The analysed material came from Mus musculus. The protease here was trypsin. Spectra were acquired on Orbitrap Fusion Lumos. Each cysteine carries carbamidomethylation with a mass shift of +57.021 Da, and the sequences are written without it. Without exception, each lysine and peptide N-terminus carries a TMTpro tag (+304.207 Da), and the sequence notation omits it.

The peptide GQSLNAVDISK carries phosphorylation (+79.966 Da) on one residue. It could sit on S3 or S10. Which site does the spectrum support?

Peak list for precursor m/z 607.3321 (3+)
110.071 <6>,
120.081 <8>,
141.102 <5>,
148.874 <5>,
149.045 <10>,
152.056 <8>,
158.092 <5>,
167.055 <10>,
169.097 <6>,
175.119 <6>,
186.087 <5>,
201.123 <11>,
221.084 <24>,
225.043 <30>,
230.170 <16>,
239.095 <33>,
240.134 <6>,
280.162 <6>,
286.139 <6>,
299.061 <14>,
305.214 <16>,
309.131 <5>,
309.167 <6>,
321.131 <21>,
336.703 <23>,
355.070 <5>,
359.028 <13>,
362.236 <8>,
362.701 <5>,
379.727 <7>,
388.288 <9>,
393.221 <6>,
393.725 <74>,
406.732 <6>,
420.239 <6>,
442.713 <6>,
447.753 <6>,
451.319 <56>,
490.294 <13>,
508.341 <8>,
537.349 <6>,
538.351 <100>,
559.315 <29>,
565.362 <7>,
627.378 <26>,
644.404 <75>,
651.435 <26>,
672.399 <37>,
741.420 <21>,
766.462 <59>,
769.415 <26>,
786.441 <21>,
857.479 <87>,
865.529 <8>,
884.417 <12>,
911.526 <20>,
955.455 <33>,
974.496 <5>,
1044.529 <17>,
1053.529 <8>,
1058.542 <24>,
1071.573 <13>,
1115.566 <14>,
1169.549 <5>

The site is S3, and the peptide is written GQS[Phospho]LNAVDISK. Ion(s) y2 at 538.351, y4 at 766.462 and b6 at 955.455: match for S3, no match for S10.

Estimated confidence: very high, 99%
Labelled peaks: 538.351 (y2); 857.479 (b6-H3PO4); 766.462 (y4); 451.319 (y1); 672.399 (b4-H3PO4); 955.455 (b6); 559.315 (b3-H3PO4); 651.435 (y3); 786.441 (b5-H3PO4); 305.214 (whole tag); 1071.573 (b8-H3PO4); 490.294 (b2); 884.417 (b5); 201.123 (internal-IS); 362.236 (b1); 865.529 (y5); 286.139 (internal-AVD); 186.087 (internal-NA); 158.092 (internal-NA-CO); 1169.549 (b8)